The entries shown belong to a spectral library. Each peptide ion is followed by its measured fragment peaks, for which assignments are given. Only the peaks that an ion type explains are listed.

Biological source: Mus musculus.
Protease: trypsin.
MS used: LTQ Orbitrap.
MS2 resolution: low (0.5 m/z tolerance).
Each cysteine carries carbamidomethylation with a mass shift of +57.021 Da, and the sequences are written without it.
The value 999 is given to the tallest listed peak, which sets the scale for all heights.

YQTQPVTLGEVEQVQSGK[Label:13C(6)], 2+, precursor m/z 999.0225
425.20, 97 <y4>
503.21, 76 <b4-H2O>
521.22, 51 <b4>
635.31, 57 <y6-NH3>
652.39, 93 <y6>
739.37, 154 <y14^2>
763.27, 56 <y7-H2O>
781.35, 157 <y7>
818.33, 73 <b7>
853.74, 148 <y16^2>
880.30, 161 <y8>
913.31, 49 <b8-H2O>
914.23, 103 <b8-NH3>
915.38, 61 <b8-NH3+i>
931.45, 120 <b8>
1066.33, 612 <y10>
1067.43, 401 <y10+i>
1179.36, 173 <y11>
1180.32, 116 <y11+i>
1198.55, 50 <b11-H2O>
1216.44, 64 <b11>
1217.43, 58 <b11+i>
1280.52, 342 <y12>
1458.65, 70 <y14-H2O>
1473.49, 49 <b13>
1476.73, 999 <y14>
1477.63, 605 <y14+i>
1572.61, 60 <b14>
1705.58, 74 <y16>
1706.56, 60 <y16+i>
Conf.: 99%

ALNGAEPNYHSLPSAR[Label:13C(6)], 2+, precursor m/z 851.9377
436.11, 322 <y4>
437.30, 41 <y4+i>
549.14, 175 <y5>
574.33, 160 <y10^2>
629.91, 89 <y11-H2O^2>
636.30, 262 <y6>
702.94, 61 <y13^2>
760.06, 203 <y14^2>
761.96, 97 <b15^2>
773.35, 155 <y7>
774.33, 66 <y7+i>
816.21, 177 <y15^2>
842.75, 185 <precursor-H2O^2>
936.38, 63 <y8>
937.36, 31 <y8+i>
1067.42, 116 <b10>
1068.35, 33 <b10+i>
1147.48, 999 <y10>
1148.44, 314 <y10+i>
1154.45, 89 <b11>
1155.55, 39 <b11+i>
1267.53, 276 <b12>
1268.54, 134 <b12+i>
Conf.: 99%

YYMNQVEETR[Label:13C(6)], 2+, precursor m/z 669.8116
282.23, 171 <y2>
299.17, 418 <a2>
327.02, 349 <b2>
411.29, 209 <y3>
506.68, 130 <y8^2>
522.26, 43 <y4-H2O>
540.27, 517 <y4>
572.00, 51 <b4>
588.18, 116 <y9^2>
639.11, 479 <y5>
683.06, 97 <b5-NH3>
700.18, 91 <b5>
749.38, 28 <y6-H2O>
750.30, 34 <y6-NH3>
767.17, 209 <y6>
782.11, 171 <b6-NH3>
799.07, 136 <b6>
864.34, 40 <y7-NH3>
881.32, 671 <y7>
911.37, 35 <b7-NH3>
928.27, 59 <b7>
994.44, 32 <y8-H2O>
995.32, 85 <y8-NH3>
1012.43, 999 <y8>
1057.22, 42 <b8>
1140.35, 39 <b9-H2O>
1175.39, 36 <y9>
Conf.: 99%

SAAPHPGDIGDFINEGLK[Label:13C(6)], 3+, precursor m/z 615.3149
413.78, 117 <y7^2>
562.85, 350 <y16^3>
566.35, 694 <y5>
567.42, 126 <y5+i>
574.26, 94 <b12-H2O^2>
583.44, 546 <b12^2>
631.00, 109 <b13-H2O^2>
640.04, 117 <b13^2>
679.31, 579 <y6>
680.50, 80 <y6+i>
690.86, 116 <y13^2>
733.37, 80 <b8>
759.30, 212 <y14^2>
761.42, 92 <b15^2>
807.84, 669 <y15^2>
826.51, 175 <y7>
827.43, 82 <y7+i>
834.56, 151 <y16-H2O^2>
843.45, 999 <y16^2>
846.54, 192 <b17^2 or b9>
903.41, 93 <b10>
904.40, 61 <b10+i>
998.50, 95 <y9>
999.48, 65 <y9+i>
1018.56, 112 <b11>
Conf.: 99%

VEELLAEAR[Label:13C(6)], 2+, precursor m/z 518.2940
201.15, 106 <a2>
229.04, 239 <b2>
252.29, 186 <y2>
358.20, 166 <b3>
381.24, 322 <y3>
443.20, 49 <a4>
452.22, 869 <y4>
471.19, 191 <b4>
472.26, 22 <b4+i>
509.19, 386 <precursor-H2O^2>
565.25, 614 <y5>
584.09, 470 <b5>
637.13, 42 <b6-H2O>
655.15, 251 <b6>
678.31, 274 <y6>
784.14, 124 <b7>
789.36, 21 <y7-H2O>
807.35, 999 <y7>
808.32, 31 <y7+i>
855.27, 84 <b8>
936.49, 24 <y8>
Conf.: 99%